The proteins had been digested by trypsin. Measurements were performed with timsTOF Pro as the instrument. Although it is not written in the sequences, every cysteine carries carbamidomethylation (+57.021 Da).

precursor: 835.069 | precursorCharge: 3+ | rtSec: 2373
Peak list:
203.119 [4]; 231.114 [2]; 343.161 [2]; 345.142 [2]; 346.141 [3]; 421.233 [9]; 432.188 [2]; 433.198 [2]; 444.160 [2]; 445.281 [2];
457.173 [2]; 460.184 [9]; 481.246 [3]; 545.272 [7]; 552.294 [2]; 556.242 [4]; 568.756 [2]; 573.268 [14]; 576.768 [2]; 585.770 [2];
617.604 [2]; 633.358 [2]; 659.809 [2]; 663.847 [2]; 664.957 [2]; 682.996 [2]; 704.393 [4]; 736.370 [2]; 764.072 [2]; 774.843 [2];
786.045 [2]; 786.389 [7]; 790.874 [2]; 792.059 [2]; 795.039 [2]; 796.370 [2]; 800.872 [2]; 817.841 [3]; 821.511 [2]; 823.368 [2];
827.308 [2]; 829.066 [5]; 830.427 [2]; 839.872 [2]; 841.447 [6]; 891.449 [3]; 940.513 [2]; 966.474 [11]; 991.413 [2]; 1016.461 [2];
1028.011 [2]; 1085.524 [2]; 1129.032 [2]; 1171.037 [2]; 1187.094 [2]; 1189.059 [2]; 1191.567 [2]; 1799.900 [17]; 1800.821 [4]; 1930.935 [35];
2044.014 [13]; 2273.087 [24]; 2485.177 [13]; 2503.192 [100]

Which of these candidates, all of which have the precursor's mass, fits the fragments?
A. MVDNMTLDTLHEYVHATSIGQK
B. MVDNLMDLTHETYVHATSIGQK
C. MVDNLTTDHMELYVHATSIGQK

Final answer: B, MVDNLMDLTHETYVHATSIGQK.

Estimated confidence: secure, 99%
Fragment ions: y4 445.281, y6 633.358, y7 704.393, y8 841.447, y8²⁺ 421.233, y9 940.513, y10²⁺ 552.294, y14²⁺ 786.389, y16 1799.900, y17 1930.935, y18 2044.014, y20 2273.087, b2 231.114, b3 346.141, b4 460.184, b5 573.268, b10²⁺ 585.770, y16-H2O²⁺ 891.449, b5-NH3 556.242, b9-NH3 1016.461, b10-H2O²⁺ 576.768, b14-NH3²⁺ 823.368, a2 203.119, a4 432.188, a5 545.272, prec-H2O³⁺ 829.066, prec 2503.192, int DNL 343.161